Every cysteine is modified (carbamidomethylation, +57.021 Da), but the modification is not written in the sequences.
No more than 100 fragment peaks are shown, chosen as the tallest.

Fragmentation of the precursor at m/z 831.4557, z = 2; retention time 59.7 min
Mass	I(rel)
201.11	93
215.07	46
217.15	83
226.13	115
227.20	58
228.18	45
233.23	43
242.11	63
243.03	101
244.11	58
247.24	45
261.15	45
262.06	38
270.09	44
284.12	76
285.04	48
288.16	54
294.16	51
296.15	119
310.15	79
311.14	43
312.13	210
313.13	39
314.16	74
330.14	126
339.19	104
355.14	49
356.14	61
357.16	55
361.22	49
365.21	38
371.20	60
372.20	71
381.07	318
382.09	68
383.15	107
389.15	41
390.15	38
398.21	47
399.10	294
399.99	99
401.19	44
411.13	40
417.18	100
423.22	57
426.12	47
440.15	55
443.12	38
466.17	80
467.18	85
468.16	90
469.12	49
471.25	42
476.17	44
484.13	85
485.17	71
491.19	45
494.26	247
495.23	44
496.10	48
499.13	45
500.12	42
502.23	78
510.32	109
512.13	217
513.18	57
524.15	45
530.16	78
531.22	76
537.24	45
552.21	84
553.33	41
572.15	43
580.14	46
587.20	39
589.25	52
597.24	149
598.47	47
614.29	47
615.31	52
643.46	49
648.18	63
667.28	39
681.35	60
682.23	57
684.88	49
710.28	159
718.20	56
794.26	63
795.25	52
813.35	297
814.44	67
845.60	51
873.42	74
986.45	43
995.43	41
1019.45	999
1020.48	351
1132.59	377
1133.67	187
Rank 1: ESLSILPQLEELYK [very high]
Modifications: none
Formula: C76H124N16O25
Theoretical neutral mass: 1660.8924 Da
Error: +2.7 ppm
Backbone bonds with an ion: 10 of 13
Protein match: NDP-glycosyltransferase YjiC (yjiC, O34539)
Organism: Bacillus subtilis
Order taken from the database: E1-S2, P7-Q8, Y13-K14
Fragment assignments: b2 217.15, y2 310.15, b3-H2O 312.13, b3 330.14, a4 389.15, b4-H2O 399.10, b4-H2O iso1 399.99, b4 417.18, y3 423.22, a5 502.23, y8²⁺ 510.32, b5-H2O 512.13, b5-H2O iso1 513.18, b5 530.16, y4 552.21, y4 iso1 553.33, a6 615.31, b6 643.46, y5 681.35, y6 794.26, y8 1019.45, y8 iso1 1020.48, y9 1132.59, y9 iso1 1133.67

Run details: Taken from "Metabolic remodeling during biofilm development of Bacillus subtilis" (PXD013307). Sample: Bacillus subtilis subsp. subtilis NCIB 3610 = ATCC 6051 = DSM 10. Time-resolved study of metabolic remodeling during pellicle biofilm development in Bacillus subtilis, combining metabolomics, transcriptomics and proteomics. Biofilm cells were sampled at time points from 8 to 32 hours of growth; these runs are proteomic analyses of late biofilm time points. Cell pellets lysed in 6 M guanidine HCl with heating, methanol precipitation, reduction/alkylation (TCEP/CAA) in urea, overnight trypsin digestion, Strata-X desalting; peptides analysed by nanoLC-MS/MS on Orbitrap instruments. Experimental condition: strain: NCIB 3610; material: pellicle biofilm cells; time: 32 h. The digest was prepared with trypsin. Fragmentation type: HCD. Fragments were measured at unit resolution, so match them within 0.5 m/z.